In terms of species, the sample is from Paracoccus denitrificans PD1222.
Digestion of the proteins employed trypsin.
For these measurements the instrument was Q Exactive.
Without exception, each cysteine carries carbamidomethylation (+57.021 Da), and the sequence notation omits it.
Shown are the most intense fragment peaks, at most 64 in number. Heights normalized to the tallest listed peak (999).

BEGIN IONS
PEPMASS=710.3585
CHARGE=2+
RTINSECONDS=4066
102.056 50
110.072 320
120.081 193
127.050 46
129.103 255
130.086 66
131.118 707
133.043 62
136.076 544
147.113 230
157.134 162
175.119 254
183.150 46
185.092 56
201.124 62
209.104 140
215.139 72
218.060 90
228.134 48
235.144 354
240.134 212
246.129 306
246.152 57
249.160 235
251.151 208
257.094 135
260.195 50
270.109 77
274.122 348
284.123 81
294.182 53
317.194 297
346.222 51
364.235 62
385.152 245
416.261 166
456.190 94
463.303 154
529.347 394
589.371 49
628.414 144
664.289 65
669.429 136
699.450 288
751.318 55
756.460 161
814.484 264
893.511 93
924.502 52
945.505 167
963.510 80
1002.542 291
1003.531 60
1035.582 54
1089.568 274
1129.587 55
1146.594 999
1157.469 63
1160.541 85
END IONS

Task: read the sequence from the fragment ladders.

The precursor m/z of 710.3585 at charge 2+ translates to a neutral mass of 1418.702 Da.

y series (read from the C-terminus; start 19.018, water plus a proton):
y1 175.119: +156.101 = R
y3 317.194: +142.075 = a gap consistent with A + A
y4 416.261: +99.067 = V
y5 529.347: +113.086 = L/I
y6 628.414: +99.067 = V
y7 699.450: +71.036 = A
y8 814.484: +115.034 = D
y10 1002.542: +188.058 = tentatively G + M, order unknown
y11 1089.568: +87.026 = S
y12 1146.594: +57.026 = G
Final y -> MH+: 273.12 = tentatively C(+57.02) + L/I, or S + W, order unknown

So far the sequence reads [273.12 Da]GS[188.058 Da]DAVLV[142.075 Da]R, with masses in place of the unread parts. Leu and Ile weigh the same, so both are written L.

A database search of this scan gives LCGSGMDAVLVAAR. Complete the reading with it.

LC[Carbamidomethyl] accounts for the 273.12 gap (calc. 273.115).
GM accounts for the 188.058 gap (calc. 188.062).
AA accounts for the 142.075 gap (calc. 142.074).
Total: 1418.701 Da calculated, 1418.702 Da from the precursor.

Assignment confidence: secure, 99%
What each peak is: 175.12 = y_1 +R, 317.19 = y_3 +AA, 416.26 = y_4 +V, 529.35 = y_5 +L, 628.41 = y_6 +V, 699.45 = y_7 +A, 814.48 = y_8 +D, 1002.54 = y_10 +GM, 1089.57 = y_11 +S, 1146.59 = y_12 +G, 274.12 = b_2 +LC, 246.13 = a_2, 218.06 = int(CG), 133.04 = imm C(cam)